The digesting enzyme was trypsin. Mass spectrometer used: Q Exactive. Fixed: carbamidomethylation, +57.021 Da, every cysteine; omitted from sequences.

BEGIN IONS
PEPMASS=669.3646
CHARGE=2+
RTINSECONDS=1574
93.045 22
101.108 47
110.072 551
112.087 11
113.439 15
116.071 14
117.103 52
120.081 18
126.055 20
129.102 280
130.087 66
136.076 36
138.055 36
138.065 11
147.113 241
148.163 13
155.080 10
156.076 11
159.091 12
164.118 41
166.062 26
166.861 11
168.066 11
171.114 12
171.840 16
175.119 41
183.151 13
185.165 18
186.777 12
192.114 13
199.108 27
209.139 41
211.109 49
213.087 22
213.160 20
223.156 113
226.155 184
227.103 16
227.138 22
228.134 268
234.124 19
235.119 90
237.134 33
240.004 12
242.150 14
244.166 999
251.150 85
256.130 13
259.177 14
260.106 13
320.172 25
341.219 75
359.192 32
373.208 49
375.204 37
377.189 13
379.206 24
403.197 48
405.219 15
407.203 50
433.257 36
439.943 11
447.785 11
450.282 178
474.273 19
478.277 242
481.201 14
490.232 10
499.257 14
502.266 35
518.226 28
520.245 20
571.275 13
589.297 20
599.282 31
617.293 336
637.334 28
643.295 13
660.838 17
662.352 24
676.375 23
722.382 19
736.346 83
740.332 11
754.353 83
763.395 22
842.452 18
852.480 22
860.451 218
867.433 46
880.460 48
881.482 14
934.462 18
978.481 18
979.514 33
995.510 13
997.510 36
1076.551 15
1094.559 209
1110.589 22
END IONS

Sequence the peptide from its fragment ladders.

For the precursor at m/z 669.3646 in charge state 2+, the neutral mass is 1336.715 Da.

Reading the y ions from the C-terminus, with water plus a proton (19.018) as the start:
y1 147.113: +128.095 = K
y2 244.166: +97.053 = P
y3 359.192: +115.026 = D
y(n) 662.352: +303.160 = a gap that fits F + R (order open)
y(n) 763.395: +101.043 = T
y(n) 860.451: +97.056 = P
y(n) 997.510: +137.059 = H
y(n) 1110.589: +113.079 = L/I
Beyond the last y ion, up to the whole peptide (MH+): 227.13 = a gap that fits A + R, or L/I + N, or Q + V (order open)

Beginning at a proton (1.007), read the b ions from the N-terminus:
b2 228.134: +227.127 = a gap that fits A + R, or L/I + N, or Q + V (order open)
b3 341.219: +113.085 = L/I
b4 478.277: +137.058 = H
b6 676.375: +198.098 = a gap that fits P + T (order open)
b8 880.460: +204.085 = a gap that fits F + G (order open)
b10 1094.559: +214.099 = a gap that fits D + V (order open)
Last b ion to MH+ minus water: 225.15 = a gap that fits K + P (order open)

Across the two ladders, b 880.460 to the complement of y 359.192: 99.08 = V

Result: (227.127 Da)LHPT(204.085 Da)VDPK, incomplete where a mass is shown. L stands for leucine or isoleucine, which have the same mass.

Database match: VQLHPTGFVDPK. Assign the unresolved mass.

227.127 = VQ (calculated 227.127)
204.085 = GF (calculated 204.090)
Peptide mass: 1336.714 Da (calculated).

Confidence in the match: 0.99
Peak annotations:
- imm(K), 101.11
- imm(H), 110.07
- imm(F), 120.08
- y1-H2O, 129.10
- y1-NH3, 130.09
- y1, 147.11
- internal PT-CO, 171.11
- internal PT, 199.11
- b2-NH3, 211.11
- internal DP, 213.09
- internal LH-CO, 223.16
- y2-H2O, 226.16
- y2-NH3, 227.14
- b2, 228.13
- internal HP, 235.12
- internal QL, 242.15
- y2, 244.17
- internal LH, 251.15
- internal PTG, 256.13
- b3, 341.22
- y3, 359.19
- internal QLH, 379.21
- internal PTGF, 403.20
- a4, 450.28
- b4, 478.28
- y9++, 499.26
- internal PTGFV, 502.27
- internal PTGFVD, 617.29
- y6, 662.35
- b6, 676.38
- y7, 763.40
- y8-H2O, 842.45
- y8, 860.45
- b8, 880.46
- y9-H2O, 979.51
- y9, 997.51
- b10-H2O, 1076.55
- b10, 1094.56
- y10, 1110.59